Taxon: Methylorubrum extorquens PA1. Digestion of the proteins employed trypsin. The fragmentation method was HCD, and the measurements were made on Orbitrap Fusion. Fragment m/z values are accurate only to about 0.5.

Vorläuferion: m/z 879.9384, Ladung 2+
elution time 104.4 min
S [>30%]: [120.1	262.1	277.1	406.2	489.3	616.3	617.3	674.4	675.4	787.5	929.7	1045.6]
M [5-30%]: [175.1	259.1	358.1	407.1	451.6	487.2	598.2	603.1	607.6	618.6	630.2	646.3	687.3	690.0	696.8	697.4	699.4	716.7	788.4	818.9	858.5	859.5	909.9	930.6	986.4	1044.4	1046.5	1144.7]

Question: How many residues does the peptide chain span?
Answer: The peptide has 16 residues.

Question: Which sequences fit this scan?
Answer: (-17.03)-QVFEEVDAALGQNLSR
P(correct): 99%

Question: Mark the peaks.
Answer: 175.1 (y1+) | 262.1 (y2+) | 489.3 (y4+) | 617.3 (y5+) | 674.4 (y6+) | 787.5 (y7+) | 858.5 (y8+) | 929.7 (y9+) | 1044.4 (y10+) | 358.1 (b3+) | 487.2 (b4+) | 616.3 (b5+) | 598.2 (b5-H2O+) | 697.4 (b6-H2O+) | 687.3 (a6+) | 120.1 (imm(F)) | 675.4 (y6+ isotope) | 788.4 (y7+ isotope) | 930.6 (y9+ isotope)

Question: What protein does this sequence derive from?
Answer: Malonyl CoA-acyl carrier protein transacylase (fabD, A0AAX3WK24), residues 30 to 45.

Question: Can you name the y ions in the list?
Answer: y1, y2, y4, y5, y6, y7, y8, y9 and y10.

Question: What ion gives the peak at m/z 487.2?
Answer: The identity of the m/z 487.2 peak is b4+: the first 4 residues (QVFE), charge 1+.